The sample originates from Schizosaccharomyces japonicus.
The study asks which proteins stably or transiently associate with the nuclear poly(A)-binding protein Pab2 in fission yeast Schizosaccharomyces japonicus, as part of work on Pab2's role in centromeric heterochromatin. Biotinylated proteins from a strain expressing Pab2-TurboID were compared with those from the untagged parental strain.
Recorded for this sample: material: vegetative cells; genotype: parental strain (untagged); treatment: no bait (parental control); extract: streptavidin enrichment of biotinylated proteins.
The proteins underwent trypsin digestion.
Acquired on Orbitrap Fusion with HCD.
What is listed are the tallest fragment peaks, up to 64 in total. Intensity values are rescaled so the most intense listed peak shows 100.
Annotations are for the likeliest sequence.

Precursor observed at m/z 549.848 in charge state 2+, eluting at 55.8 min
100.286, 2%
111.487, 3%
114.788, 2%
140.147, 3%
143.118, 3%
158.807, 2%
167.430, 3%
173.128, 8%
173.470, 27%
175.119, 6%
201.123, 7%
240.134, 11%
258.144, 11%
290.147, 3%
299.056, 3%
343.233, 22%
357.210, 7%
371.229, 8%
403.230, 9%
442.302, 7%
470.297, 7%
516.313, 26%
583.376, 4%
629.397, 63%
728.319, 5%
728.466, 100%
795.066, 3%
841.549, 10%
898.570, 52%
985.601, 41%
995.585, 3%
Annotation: {"a2": 173.128, "y1": 175.119, "b2": 201.123, "b3-H2O": 240.134, "b3": 258.144, "y2": 290.147, "a4": 343.233, "int(SGIV)": 357.210, "b4": 371.229, "y3": 403.230, "a5": 442.302, "b5": 470.297, "y4": 516.313, "b6": 583.376, "y5": 629.397, "y6": 728.466, "y7": 841.549, "y8": 898.570, "y9": 985.601}
Hits:
  LSGIVLLLDR - 0.99
PTMs: none
Chemical formula: C50H91N13O14
Calculated monoisotopic mass: 1097.6808 Da
Share of listed intensity explained: 88%
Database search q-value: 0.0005
From protein: orotate phosphoribosyltransferase (ura5, B6JWC0)
Position in protein: 147-156
Protein's organism: Schizosaccharomyces japonicus
Precursor neutral mass: 1097.681 Da